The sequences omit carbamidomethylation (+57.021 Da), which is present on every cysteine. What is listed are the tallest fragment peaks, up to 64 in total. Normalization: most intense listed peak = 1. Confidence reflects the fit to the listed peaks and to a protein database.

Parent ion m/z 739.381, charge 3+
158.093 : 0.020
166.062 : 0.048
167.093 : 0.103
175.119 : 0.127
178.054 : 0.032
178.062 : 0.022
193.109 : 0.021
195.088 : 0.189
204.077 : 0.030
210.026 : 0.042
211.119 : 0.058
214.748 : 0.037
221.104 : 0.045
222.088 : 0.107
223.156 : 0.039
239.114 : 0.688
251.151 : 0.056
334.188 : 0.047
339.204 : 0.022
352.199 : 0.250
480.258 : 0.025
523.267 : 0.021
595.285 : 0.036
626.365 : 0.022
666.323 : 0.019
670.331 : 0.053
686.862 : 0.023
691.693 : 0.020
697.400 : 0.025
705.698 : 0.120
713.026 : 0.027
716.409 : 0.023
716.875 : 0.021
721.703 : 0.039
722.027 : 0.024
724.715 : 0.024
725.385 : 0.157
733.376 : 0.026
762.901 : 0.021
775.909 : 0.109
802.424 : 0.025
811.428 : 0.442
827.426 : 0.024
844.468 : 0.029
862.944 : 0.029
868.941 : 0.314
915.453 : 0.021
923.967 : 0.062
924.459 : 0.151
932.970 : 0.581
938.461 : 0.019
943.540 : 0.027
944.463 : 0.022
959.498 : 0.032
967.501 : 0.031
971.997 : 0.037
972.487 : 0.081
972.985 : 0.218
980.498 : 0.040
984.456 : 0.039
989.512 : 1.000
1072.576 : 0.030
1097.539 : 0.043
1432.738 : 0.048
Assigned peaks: 175.119 -> y(1); 523.267 -> y(5); 670.331 -> y(6); 984.456 -> y(9); 1097.539 -> y(10); 725.385 -> y(13)++; 775.909 -> y(14)++; 811.428 -> y(15)++; 868.941 -> y(16)++; 932.970 -> y(17)++; 989.512 -> y(18)++; 705.698 -> y(19)+++; 239.114 -> b(2); 352.199 -> b(3); 480.258 -> b(4); 595.285 -> b(5); 666.323 -> b(6); 158.093 -> y(1)-NH3; 1432.738 -> y(13)-NH3; 716.875 -> y(13)-NH3++; 802.424 -> y(15)-H2O++; 923.967 -> y(17)-H2O++; 924.459 -> y(17)-NH3++; 221.104 -> b(2)-H2O; 334.188 -> b(3)-H2O; 211.119 -> a(2); 733.376 -> precursor-H2O+++; 223.156 -> int(HL-CO); 251.151 -> int(HL)
Peptide candidates:
1. THLQDATPVRLGQEFGGYAR, 99%
Molecular formula: C97H150N30O30
Monoisotopic mass: 2215.1134 Da
Share of listed intensity explained: 75%
Bonds covered: 12 of 19
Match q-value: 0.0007
Source protein: Fumarate hydratase class II (fumC, A0A0S4KRS4)
Residues: 195-214
Organism: Candidatus Nitrospira
Measured neutral mass: 2215.121 Da

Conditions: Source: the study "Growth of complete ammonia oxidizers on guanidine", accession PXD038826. Species: Candidatus Nitrospira inopinata. The peptides come from proteins digested with trypsin. MS instrument: Q Exactive HF | fragmentation: HCD.